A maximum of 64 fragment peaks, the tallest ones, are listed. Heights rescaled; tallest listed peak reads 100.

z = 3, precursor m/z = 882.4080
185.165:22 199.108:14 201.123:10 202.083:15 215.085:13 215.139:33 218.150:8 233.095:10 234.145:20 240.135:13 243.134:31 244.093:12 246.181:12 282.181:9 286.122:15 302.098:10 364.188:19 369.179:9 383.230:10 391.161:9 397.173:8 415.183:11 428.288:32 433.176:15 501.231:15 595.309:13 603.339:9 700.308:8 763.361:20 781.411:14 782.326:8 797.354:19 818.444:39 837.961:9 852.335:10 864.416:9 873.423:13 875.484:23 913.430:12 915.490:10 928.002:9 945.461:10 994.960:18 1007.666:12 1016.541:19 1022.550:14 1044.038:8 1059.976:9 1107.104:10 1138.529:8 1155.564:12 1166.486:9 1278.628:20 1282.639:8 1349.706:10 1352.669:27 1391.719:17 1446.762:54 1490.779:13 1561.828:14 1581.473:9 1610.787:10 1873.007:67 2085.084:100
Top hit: LEGDLEYTNEESNEFGSKDELVK (90%)
PTMs: none
Molecular formula: C113H173N27O46
Theoretical neutral mass: 2644.2028 Da
Error: -0.2 ppm
Matched intensity: 20%
Bonds covered: 9 of 22
Source protein: Kinetochore protein SPC24 (SPC24, Q04477)
Species: Saccharomyces cerevisiae
Neutral mass: 2644.202 Da
Annotation: 215.14 (a2) | 243.13 (b2) | 246.18 (y2) | 302.10 (EGD internal) | 391.16 (NEF internal) | 397.17 (b4-H2O) | 415.18 (b4) | 603.34 (y5) | 875.48 (y8) | 913.43 (y16++) | 994.96 (y17++) | 1022.55 (y9) | 1352.67 (y12)

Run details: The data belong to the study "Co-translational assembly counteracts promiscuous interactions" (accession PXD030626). Sample: Saccharomyces cerevisiae. The sample: material: affinity pull-down eluate. The enzyme used for digestion was trypsin. Data were collected on Orbitrap Fusion Lumos. Where isotope peaks gave a fragment's charge, it was converted to its singly charged m/z.